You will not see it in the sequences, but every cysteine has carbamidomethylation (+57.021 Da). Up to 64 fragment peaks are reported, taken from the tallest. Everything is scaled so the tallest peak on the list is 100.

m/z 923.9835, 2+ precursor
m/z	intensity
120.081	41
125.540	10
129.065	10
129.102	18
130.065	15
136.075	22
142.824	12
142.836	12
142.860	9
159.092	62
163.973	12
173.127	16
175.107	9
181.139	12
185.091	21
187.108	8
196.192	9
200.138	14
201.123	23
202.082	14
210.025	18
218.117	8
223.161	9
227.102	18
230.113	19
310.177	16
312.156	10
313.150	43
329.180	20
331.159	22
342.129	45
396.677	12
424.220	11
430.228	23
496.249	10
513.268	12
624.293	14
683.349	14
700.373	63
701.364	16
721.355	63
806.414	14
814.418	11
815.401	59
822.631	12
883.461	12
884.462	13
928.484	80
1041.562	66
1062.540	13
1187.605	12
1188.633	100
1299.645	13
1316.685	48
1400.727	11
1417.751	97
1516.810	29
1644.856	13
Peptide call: TTQVTQFILDNYIER[Label:13C(6)]
Certainty: very strong
Also possible: none found
Modifications: a heavy SILAC label on R15; Chemical formula: C76[13C]6H129N21O27; Error: -2.4 ppm; Explained intensity: 65%; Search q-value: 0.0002; Organism: Homo sapiens; Neutral mass: 1845.952 Da; Order not fixed by the main ion series: N11-I13
Assignments: 120.081 (Imm-F), 136.075 (Imm-Y), 173.127 (int. VT-CO), 175.107 (a2), 181.139 (y1), 185.091 (b2-H2O), 201.123 (int. VT), 230.113 (int. TQ), 310.177 (y2), 313.150 (b3-H2O), 329.180 (int. TQV), 331.159 (b3), 430.228 (b4), 513.268 (b5-H2O), 683.349 (y5-NH3), 700.373 (y5), 806.414 (b7), 814.418 (y13-NH3++), 815.401 (y6), 928.484 (y7), 1041.562 (y8), 1188.633 (y9), 1299.645 (y10-NH3), 1316.685 (y10), 1400.727 (y11-NH3), 1417.751 (y11), 1516.810 (y12), 1644.856 (y13)

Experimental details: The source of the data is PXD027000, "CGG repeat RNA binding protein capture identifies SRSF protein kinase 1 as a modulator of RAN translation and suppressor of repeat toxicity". Sample organism: Homo sapiens. The protease here was trypsin. The instrument was Orbitrap Fusion, and the fragmentation method was HCD.